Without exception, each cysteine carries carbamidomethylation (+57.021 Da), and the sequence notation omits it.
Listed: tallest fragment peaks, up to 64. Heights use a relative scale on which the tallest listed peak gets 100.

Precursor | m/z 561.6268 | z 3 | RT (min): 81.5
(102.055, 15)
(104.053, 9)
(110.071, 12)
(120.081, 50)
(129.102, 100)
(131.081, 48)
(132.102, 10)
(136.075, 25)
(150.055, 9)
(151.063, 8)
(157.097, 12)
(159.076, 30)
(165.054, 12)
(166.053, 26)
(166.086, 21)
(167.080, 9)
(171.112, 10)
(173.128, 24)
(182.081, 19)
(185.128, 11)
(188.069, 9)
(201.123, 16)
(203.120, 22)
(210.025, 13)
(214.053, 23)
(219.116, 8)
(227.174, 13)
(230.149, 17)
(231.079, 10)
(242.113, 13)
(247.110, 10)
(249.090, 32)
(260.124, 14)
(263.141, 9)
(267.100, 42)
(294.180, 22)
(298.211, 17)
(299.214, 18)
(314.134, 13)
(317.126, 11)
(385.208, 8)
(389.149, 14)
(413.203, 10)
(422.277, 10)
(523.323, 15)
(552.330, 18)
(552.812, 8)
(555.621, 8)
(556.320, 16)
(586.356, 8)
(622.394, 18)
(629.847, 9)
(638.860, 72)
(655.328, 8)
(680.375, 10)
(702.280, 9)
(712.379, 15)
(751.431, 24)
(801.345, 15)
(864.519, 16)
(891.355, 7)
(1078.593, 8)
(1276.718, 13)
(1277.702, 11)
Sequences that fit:
#1 SATM(+15.99)PTDVLEVTKKF [confident, 99%]
Mods: oxidation on M4
Monoisotopic mass: 1681.8597 Da
Share of listed intensity explained: 44%
Bond coverage: 10 of 14
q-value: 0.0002
Protein's organism: Homo sapiens
Measured neutral mass: 1681.859 Da
Residues whose order the peaks leave open: S1-A2, P5-V8
Identified fragments:
(102.055, 15) [immonium E]
(104.053, 9) [immonium M]
(110.071, 12) [none]
(120.081, 50) [immonium F]
(129.102, 100) [none]
(131.081, 48) [a2]
(132.102, 10) [none]
(136.075, 25) [none]
(150.055, 9) [none]
(151.063, 8) [none]
(157.097, 12) [none]
(159.076, 30) [b2]
(165.054, 12) [none]
(166.053, 26) [none]
(166.086, 21) [y1]
(167.080, 9) [none]
(171.112, 10) [none]
(173.128, 24) [none]
(182.081, 19) [none]
(185.128, 11) [none]
(188.069, 9) [none]
(201.123, 16) [none]
(203.120, 22) [none]
(210.025, 13) [none]
(214.053, 23) [none]
(219.116, 8) [none]
(227.174, 13) [none]
(230.149, 17) [none]
(231.079, 10) [none]
(242.113, 13) [b3-H2O]
(247.110, 10) [none]
(249.090, 32) [none]
(260.124, 14) [b3]
(263.141, 9) [none]
(267.100, 42) [none]
(294.180, 22) [y2]
(298.211, 17) [none]
(299.214, 18) [none]
(314.134, 13) [int PTD]
(317.126, 11) [none]
(385.208, 8) [none]
(389.149, 14) [b4-H2O]
(413.203, 10) [int PTDV]
(422.277, 10) [y3]
(523.323, 15) [y4]
(552.330, 18) [none]
(552.812, 8) [none]
(555.621, 8) [precursor-H2O+++]
(556.320, 16) [none]
(586.356, 8) [none]
(622.394, 18) [y5]
(629.847, 9) [y11-H2O++]
(638.860, 72) [y11++]
(655.328, 8) [int PTDVLE]
(680.375, 10) [y12-CH4SO++]
(702.280, 9) [b7-H2O]
(712.379, 15) [y12++]
(751.431, 24) [y6]
(801.345, 15) [b8-H2O]
(864.519, 16) [y7]
(891.355, 7) [none]
(1078.593, 8) [none]
(1276.718, 13) [y11]
(1277.702, 11) [none]

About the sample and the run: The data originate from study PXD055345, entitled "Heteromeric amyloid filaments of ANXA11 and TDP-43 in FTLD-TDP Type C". This sample is of Homo sapiens origin. Sample conditions: material: prefrontal cortex, sarkosyl-insoluble filament extract; clinical group: FTLD-TDP type C; extract: sarkosyl-insoluble, chymotrypsin digest; fraction: 4. Proteins were cut into peptides with chymotrypsin. How were the spectra acquired? On Q Exactive Plus, using HCD.